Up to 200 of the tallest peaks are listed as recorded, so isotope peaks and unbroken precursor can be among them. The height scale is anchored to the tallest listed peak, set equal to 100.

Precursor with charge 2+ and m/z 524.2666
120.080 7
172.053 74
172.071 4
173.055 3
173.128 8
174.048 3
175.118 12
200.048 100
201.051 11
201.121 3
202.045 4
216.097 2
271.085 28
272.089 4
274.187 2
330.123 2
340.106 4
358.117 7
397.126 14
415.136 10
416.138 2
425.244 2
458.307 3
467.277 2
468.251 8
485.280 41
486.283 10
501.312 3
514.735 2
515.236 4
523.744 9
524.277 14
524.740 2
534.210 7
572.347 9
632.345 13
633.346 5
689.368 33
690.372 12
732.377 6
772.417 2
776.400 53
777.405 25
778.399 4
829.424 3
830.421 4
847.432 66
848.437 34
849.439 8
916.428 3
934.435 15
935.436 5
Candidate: LSDC[Carbamidomethyl]ANLVR (90%)
Modifications: carbamidomethylation on C4
Matched intensity: 9%
Cleavages seen: 7 of 8
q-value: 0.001
Protein: Mitochondrial Ribosomal Protein, Small (mrps-22, Q9U3Q0)
Organism: Caenorhabditis elegans
Neutral mass: 1046.519 Da
Identified fragments:
mz,ion
175.118,y1
274.187,y2
501.312,y4
572.347,y5
732.377,y6
934.435,y8
201.121,b2
916.428,y8-18
173.128,a2
935.436,y8+i

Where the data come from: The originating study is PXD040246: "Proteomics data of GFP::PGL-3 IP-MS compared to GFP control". The material is from Caenorhabditis elegans. Recorded for this sample: material: embryos; treatment: heat stress (26 °C); extract: GFP-Trap immunoprecipitation. Digested with trypsin. Instrument: Orbitrap Exploris 480; fragmentation: HCD.